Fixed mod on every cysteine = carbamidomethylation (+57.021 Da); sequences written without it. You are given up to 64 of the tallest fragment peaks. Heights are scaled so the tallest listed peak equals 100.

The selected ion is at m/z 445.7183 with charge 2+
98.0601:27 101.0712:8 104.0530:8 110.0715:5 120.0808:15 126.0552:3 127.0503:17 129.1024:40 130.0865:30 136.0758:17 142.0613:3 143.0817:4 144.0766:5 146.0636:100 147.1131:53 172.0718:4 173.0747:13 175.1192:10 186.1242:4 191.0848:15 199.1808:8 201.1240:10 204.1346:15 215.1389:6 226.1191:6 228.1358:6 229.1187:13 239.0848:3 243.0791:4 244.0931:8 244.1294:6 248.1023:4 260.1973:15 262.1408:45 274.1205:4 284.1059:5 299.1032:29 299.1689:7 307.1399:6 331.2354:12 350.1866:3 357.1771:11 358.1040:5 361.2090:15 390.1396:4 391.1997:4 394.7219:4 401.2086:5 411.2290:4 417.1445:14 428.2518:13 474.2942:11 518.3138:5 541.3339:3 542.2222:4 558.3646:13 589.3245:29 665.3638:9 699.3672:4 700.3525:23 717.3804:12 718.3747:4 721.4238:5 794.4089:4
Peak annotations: 147.1131 y1 | 262.1408 y2 | 361.2090 y3 | 474.2942 y4 | 589.3245 y5 | 717.3804 y6 | 417.1445 b3 | 129.1024 y1-H2O | 130.0865 y1-NH3 | 244.1294 y2-H2O | 699.3672 y6-H2O | 700.3525 y6-NH3 | 350.1866 y6-H2O^2+ | 284.1059 b2-H2O | 146.0636 a1 | 274.1205 a2 | 201.1240 DI-CO internal | 229.1187 DI internal | 244.0931 QD internal | 357.1771 QDI internal | 101.0712 imm(Q) | 104.0530 imm(M)
Putative peptide: (+26)-M(ox)QDIVDK - 0.45 or (+26)-M(ox)QDLVDK - 0.45
Neutral mass: 889.422 Da

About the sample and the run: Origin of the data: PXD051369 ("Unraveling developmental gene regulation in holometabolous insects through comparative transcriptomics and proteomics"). Organism: Bombyx mori. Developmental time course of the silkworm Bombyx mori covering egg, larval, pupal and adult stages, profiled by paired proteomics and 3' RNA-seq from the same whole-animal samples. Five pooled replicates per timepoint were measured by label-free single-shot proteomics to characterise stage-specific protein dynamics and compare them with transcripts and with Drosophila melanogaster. Experimental condition: material: whole animal; time: pupa, day 3 post-pupation; stage: pupa. Digestion: trypsin. Mass spectrometer Orbitrap Exploris 480, fragmentation HCD.